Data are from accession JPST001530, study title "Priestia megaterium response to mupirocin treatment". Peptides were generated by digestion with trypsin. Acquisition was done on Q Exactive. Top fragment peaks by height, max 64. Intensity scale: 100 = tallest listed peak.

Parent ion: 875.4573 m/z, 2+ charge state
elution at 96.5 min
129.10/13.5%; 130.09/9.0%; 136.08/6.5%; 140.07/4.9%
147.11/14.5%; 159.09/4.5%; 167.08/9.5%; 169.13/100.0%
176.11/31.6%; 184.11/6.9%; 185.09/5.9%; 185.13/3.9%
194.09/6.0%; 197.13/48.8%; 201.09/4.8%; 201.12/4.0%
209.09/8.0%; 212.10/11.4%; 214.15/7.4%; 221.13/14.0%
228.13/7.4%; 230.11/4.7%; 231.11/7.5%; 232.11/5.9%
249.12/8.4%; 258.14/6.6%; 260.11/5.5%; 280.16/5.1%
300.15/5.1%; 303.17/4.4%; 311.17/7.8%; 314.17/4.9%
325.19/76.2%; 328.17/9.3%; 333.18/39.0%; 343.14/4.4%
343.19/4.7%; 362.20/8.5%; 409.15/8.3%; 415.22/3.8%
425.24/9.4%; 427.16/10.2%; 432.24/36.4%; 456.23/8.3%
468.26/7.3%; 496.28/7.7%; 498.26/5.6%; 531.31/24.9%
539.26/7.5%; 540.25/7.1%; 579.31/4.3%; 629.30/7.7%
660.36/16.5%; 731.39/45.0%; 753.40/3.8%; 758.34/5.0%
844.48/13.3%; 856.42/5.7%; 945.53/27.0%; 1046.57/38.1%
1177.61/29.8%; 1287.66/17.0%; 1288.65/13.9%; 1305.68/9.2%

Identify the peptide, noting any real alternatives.
FTPVQMTTLAEVVGEK (0.99)

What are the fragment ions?
147.11 y1+, 333.18 y3+, 432.24 y4+, 531.31 y5+, 660.36 y6+, 731.39 y7+, 844.48 y8+, 945.53 y9+, 1046.57 y10+, 1177.61 y11+, 1305.68 y12+, 249.12 b2+, 129.10 y1-H2O+, 130.09 y1-NH3+, 258.14 y2-H2O+, 415.22 y4-NH3+, 1287.66 y12-H2O+, 1288.65 y12-NH3+, 231.11 b2-H2O+, 328.17 b3-H2O+, 221.13 a2+, 169.13 internal PV-CO, 185.13 internal LA, 197.13 internal PV, 201.09 internal AE, 228.13 internal VQ, 232.11 internal QM-CO, 260.11 internal QM, 300.15 internal AEV, 314.17 internal LAE, 325.19 internal PVQ, 456.23 internal PVQM

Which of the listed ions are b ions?
b2.

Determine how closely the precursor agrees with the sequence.
Compared with the calculated m/z (875.4582), the error amounts to -1.0 ppm.

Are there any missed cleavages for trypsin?
There are none.

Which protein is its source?
Cobalt-factor III methyltransferase (cbiH60, O87689), residues 341 to 356 (shared; other genes: 2).